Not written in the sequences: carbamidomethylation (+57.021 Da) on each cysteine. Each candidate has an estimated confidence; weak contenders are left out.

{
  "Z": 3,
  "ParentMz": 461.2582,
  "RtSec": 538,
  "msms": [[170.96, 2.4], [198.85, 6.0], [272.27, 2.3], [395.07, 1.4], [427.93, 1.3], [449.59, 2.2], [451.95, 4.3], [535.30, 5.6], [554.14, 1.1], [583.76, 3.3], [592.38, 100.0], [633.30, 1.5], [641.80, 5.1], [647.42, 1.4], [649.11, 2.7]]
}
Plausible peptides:
1. VVNGNPNVKPSTR - probable
Monoisotopic mass: 1380.7474 Da
Error: +3.9 ppm
Share of listed intensity explained: 80%
Backbone bonds with an ion: 4 of 12
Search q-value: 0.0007
Organism: Trichococcus patagoniensis
Peak identities:
m/z 449.59: y8^2+
m/z 535.30: y10^2+ +GN
m/z 592.38: y11^2+ +N
m/z 641.80: y12^2+ +V

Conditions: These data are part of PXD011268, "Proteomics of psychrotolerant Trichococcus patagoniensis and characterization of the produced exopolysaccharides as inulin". In terms of species, the sample is from Trichococcus patagoniensis. Recorded for this sample: strain: DSM 18806T; material: cells; treatment: growth at 0 °C; extract: French press lysate, in-gel tryptic digest; fraction: gel slice b. Peptides were produced with trypsin as the protease. Tandem mass spectra were obtained on LTQ Orbitrap by means of CID fragmentation. Low-resolution MS/MS; allow 0.5 m/z on fragment masses.